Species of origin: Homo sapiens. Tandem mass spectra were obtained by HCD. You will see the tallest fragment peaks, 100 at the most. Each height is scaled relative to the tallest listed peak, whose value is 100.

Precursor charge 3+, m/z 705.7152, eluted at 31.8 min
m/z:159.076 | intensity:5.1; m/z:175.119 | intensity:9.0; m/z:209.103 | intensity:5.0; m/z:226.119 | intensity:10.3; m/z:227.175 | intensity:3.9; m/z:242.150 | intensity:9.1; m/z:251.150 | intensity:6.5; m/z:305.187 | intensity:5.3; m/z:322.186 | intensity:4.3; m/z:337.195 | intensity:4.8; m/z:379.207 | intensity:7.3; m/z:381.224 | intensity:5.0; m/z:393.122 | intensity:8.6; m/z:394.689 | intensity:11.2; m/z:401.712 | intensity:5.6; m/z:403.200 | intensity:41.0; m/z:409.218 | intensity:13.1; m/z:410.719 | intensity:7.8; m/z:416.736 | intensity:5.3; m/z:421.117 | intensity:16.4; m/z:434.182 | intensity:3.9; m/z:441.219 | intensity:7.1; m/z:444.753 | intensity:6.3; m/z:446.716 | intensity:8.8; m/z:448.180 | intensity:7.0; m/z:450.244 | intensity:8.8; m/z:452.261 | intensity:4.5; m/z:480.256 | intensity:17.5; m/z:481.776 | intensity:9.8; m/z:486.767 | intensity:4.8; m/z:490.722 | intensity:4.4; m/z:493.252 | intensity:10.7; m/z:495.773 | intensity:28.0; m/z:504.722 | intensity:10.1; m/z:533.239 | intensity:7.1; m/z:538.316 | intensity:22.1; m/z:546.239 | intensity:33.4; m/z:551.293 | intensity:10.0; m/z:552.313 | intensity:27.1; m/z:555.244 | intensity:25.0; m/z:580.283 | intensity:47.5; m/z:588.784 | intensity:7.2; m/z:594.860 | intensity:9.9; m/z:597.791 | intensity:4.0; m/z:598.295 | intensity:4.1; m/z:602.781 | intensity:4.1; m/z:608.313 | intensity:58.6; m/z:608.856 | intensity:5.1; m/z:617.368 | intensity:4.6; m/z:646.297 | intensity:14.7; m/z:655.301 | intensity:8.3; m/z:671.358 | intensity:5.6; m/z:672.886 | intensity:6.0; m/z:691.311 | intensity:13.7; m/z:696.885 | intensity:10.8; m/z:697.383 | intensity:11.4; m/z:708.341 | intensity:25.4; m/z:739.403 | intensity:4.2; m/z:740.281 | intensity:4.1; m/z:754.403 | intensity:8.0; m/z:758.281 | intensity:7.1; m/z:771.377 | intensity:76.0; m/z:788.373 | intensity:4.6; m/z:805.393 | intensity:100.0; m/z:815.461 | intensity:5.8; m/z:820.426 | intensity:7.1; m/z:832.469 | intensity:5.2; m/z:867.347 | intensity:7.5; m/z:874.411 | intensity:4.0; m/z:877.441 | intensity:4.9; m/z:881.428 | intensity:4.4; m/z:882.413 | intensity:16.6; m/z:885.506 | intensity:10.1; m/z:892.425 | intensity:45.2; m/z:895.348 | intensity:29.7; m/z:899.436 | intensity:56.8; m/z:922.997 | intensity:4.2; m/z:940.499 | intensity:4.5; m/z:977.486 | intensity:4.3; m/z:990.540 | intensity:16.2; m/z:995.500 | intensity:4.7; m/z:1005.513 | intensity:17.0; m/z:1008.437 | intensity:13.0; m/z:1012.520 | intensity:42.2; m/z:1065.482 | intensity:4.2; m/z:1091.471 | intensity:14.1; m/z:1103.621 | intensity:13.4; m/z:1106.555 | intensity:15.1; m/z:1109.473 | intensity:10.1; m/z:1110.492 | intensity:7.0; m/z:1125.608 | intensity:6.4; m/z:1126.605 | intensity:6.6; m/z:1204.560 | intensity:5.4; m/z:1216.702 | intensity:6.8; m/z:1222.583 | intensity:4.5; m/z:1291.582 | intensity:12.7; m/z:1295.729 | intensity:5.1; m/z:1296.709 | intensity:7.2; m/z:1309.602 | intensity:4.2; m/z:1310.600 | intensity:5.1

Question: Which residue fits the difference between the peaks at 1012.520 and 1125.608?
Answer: Between the peaks lies a gap of 113.088, matching leucine or isoleucine (L/I), for which the residue mass is 113.084.

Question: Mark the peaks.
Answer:
175.12 y1
322.19 y2
379.21 y3
450.24 y4
551.29 y5
608.31 y6
771.38 y7
899.44 y8
1012.52 y9
1125.61 y10
159.08 b2
409.22 b4
480.26 b5
820.43 b8
410.72 b8++
877.44 b9
990.54 b10
495.77 b10++
1103.62 b11
552.31 b11++
1216.70 b12
608.86 b12++
672.89 b13++
881.43 y8-H2O
882.41 y8-NH3
441.22 y8-H2O++
995.50 y9-NH3
401.71 b8-H2O++
486.77 b10-H2O++
381.22 a4
452.26 a5
337.20 HAK internal
1126.61 y10 M+1

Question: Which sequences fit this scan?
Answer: SALHAKPN(+0.98)GLILQYGTAGFR (confidence 0.99)

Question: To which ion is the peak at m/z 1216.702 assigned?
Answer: The ion b12 gives the peak at m/z 1216.702; it corresponds to the first 12 residues (SALHAKPNGLIL), charge 1+.

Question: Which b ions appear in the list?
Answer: b2, b4, b5, b8, b9, b10, b11, b12 and b13.

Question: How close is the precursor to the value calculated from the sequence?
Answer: Theory gives m/z 705.7164; the error is then -1.7 ppm.

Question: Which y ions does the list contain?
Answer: y1, y2, y3, y4, y5, y6, y7, y8, y9 and y10.